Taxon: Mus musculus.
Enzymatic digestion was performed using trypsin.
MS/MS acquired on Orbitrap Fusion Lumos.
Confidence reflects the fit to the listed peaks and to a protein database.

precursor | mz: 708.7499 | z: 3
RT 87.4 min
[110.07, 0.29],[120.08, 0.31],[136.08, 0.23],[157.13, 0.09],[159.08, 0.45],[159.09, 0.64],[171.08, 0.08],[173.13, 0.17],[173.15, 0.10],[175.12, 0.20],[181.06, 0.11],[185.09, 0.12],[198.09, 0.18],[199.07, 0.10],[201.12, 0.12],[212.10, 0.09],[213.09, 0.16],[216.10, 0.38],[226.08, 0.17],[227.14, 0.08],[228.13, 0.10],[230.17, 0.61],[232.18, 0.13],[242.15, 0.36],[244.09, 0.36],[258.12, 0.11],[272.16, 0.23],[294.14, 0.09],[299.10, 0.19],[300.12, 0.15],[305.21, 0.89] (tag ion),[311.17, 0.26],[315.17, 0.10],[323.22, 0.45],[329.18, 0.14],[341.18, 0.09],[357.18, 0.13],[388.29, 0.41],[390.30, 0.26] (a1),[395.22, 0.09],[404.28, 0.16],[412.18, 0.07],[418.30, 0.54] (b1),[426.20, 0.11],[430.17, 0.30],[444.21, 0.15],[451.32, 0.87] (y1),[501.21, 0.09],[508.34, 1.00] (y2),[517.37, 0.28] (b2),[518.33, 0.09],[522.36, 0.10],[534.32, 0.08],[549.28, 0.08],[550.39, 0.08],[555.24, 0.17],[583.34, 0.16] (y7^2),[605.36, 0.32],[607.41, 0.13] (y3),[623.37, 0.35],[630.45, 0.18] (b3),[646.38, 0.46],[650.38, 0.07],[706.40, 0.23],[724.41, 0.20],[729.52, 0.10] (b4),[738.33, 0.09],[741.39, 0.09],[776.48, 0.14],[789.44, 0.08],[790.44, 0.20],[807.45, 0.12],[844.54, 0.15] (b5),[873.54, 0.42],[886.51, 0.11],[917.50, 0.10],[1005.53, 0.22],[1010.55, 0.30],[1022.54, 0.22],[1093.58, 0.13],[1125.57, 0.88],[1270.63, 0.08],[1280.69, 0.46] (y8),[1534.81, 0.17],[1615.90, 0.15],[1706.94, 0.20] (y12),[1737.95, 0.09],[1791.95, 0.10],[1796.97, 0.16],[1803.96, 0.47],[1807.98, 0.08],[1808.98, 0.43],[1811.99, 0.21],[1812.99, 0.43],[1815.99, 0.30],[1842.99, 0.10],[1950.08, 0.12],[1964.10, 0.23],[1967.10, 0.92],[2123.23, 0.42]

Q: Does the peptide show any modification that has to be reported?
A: Yes - a TMTpro tag on the N-terminus, carbamidomethylation on C9 and a TMTpro tag on K13.

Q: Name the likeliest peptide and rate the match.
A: (+304.21)-IVLVDDREC(+57.02)LVGK(+304.21), 99%